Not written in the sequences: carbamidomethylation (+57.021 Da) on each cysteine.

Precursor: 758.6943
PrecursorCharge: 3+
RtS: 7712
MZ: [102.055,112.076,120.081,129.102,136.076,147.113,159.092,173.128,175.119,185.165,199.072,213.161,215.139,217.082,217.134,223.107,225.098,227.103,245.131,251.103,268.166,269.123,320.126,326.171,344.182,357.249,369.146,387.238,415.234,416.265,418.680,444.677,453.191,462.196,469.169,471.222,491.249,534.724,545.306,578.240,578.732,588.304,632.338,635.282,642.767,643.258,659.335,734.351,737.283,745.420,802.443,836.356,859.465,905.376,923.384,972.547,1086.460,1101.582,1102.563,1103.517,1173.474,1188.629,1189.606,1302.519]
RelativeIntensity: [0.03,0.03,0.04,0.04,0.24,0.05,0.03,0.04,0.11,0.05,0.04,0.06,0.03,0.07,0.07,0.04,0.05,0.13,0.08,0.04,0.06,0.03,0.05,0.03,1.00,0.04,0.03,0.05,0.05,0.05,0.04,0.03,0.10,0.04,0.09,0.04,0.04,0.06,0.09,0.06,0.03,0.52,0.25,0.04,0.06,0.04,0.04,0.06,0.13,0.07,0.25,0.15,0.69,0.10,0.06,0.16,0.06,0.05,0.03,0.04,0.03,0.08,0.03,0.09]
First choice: SHEDPGNVSYSEIGGLSEQIR
Reliability: 0.99
Theoretical neutral mass: 2273.0560 Da | Matched intensity: 56% | Cleavages seen: 15 of 20 | From protein: 26S proteasome regulatory subunit 10B (PSMC6, P62333) | Residues: 123-143 | Protein's organism: Homo sapiens | Order not fixed by the main ion series: S1-H2, E3-D4, P5-N7, Q19-I20
Identified fragments: 175.119 y1, 416.265 y3, 545.306 y4, 632.338 y5, 745.420 y6, 802.443 y7, 859.465 y8, 972.547 y9, 1101.582 y10, 1188.629 y11, 225.098 b2, 469.169 b4, 737.283 b7, 369.146 b7(2+), 836.356 b8, 418.680 b8(2+), 923.384 b9, 462.196 b9(2+), 1086.460 b10, 1173.474 b11, 1302.519 b12, 905.376 b9-18, 453.191 b9-18(2+), 534.724 b10-18(2+), 578.240 b11-18(2+), 578.732 b11-17(2+), 642.767 b12-18(2+), 643.258 b12-17(2+), 199.072 internal SE-18, 217.082 internal SE, 223.107 internal SY-28, 251.103 internal SY, 269.123 internal PGN, 102.055 imm(E), 136.076 imm(Y)

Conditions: Sample species: Homo sapiens. Sample details: material: colorectal tissue, microdissected cells (FFPE); clinical group: adenoma. Fragmentation by HCD.